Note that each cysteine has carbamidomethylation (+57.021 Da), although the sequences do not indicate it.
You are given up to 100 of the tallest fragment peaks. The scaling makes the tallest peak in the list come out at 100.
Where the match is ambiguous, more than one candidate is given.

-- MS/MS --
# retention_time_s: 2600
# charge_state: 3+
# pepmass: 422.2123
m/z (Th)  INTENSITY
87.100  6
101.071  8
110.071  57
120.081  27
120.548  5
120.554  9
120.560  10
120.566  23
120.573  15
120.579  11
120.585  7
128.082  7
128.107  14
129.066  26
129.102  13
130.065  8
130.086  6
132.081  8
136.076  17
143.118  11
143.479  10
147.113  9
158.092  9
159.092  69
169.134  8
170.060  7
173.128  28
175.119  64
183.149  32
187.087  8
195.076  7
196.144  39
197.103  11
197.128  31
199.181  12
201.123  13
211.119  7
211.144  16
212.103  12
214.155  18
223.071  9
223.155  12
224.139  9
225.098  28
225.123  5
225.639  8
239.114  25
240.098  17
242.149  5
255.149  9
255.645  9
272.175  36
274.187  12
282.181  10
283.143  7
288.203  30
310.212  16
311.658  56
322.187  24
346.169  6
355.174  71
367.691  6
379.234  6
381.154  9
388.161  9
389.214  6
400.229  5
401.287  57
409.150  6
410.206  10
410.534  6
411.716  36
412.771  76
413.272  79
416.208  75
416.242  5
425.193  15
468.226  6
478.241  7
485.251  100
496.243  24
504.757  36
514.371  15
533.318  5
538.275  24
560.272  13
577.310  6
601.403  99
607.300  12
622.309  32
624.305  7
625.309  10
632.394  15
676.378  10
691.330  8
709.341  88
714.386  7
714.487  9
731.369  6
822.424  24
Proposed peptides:
  QQWISHYFR, probability 99%
Formula: C60H81N17O14; Calculated monoisotopic mass: 1263.6149 Da; Error: +0.1 ppm; Intensity explained: 50%; Backbone bonds with an ion: 7 of 8; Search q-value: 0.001; From protein: Condensin complex subunit 1 (dpy-28, Q9U2M1)
Peak assignments: y3 485.25 | y5 709.34 | p-H2O^3+ 416.21 | y5^2+ 355.17 | imm. W 159.09 | y1 175.12 | imm. H 110.07 | y4^2+ 311.66 | y7^2+ 504.76 | y6^2+ 411.72 | y4 622.31 | internal SH 225.10 | internal IS-CO 173.13 | imm. F 120.08 | b2-H2O 239.11 | y2 322.19 | y6 822.42 | b4-H2O 538.28 | y7-NH3^2+ 496.24 | b2-NH3 240.10 | imm. Y 136.08 | b3-H2O 425.19 | internal IS 201.12 | y8-NH3^2+ 560.27 | internal SH-CO 197.10 | b5-H2O 625.31 | y1-NH3 158.09 | internal SHY 388.16 | y5-H2O 691.33 | a1 101.07 | y3-NH3 468.23 | y5-H2O^2+ 346.17

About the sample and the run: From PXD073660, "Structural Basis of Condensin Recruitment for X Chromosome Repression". Organism(s): Caenorhabditis elegans. Conditions of this sample: treatment: BS3 cross-linking; dose: 0.5 mM BS3; extract: in-gel trypsin digest of cross-linked bands. The enzyme used for digestion was trypsin. Run on Orbitrap Ascend.